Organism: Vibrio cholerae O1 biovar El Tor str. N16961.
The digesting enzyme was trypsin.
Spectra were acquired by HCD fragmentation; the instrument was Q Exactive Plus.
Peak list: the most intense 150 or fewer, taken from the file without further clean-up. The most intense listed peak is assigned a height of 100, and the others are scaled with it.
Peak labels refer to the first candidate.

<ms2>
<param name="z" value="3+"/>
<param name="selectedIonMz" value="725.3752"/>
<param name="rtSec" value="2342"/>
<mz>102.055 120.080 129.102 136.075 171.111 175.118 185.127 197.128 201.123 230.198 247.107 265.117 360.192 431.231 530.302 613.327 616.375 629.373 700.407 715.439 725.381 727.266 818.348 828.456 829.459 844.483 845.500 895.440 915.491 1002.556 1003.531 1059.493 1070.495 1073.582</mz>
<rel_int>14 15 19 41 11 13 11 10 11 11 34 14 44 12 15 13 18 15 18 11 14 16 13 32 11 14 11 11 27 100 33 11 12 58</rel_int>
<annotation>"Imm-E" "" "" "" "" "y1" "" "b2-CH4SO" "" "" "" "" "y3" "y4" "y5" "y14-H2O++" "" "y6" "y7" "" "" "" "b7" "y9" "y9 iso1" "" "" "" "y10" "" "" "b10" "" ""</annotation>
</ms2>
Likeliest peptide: LM[+15.9949]EEEGILAGISSGAAVVAANR (very likely)
PTMs: oxidation on M2
Error: -0.5 ppm
Matched intensity: 35%
Protein: Cysteine synthase (VC_0968, Q9KTD4)
Precursor neutral mass: 2173.104 Da
Order not fixed by the main ion series: L1-I7, L8-G10, I11-S12, G14-A15, A20-N21